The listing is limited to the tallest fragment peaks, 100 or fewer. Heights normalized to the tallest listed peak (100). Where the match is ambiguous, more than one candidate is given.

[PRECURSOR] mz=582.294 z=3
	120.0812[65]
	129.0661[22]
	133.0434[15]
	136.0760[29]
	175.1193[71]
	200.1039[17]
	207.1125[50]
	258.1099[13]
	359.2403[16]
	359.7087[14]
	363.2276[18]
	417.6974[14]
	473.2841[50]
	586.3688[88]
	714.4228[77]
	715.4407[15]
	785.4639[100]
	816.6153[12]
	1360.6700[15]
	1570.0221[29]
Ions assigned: [(175.1193, "y1 +R"), (359.2403, "y3 +LA"), (473.2841, "y4 +N"), (586.3688, "y5 +L"), (714.4228, "y6 +Q"), (785.4639, "y7 +A"), (129.0661, "b2 +AG"), (258.1099, "b3 +E"), (200.1039, "internal AQ"), (133.0434, "immonium C(cam)")]
First choice: AGETLDC(+57.02)NVAQLNLAR - confident, 99%
Chemical formula: C71H121N23O26S | Backbone bonds with an ion: 8 of 15 | From protein: Secreted protein (SMACR_08234, A0A8S8ZGS9) | Taxon: Sordaria macrospora | Observed mass: 1743.860 Da | Stretches of unproven order: A1-G2, T4-V9, L14-A15

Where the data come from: Sample origin: Sordaria macrospora. Mycelium grown 3 days in BMM, biotin pulse; lysis, Strep-Tactin affinity capture of biotinylated proteins, SDS-PAGE, in-gel trypsin digestion, C18 StageTips; nanoLC C18 on Q Exactive HF, data-dependent top10 HCD; MaxQuant LFQ. Conditions of this sample: material: mycelium, biotin affinity-enriched proteins; medium: Biomalt maize medium. The digestion used trypsin. Spectra were acquired on Q Exactive HF. Processing: isotope clusters collapsed and converted to charge 1; other peaks left as measured.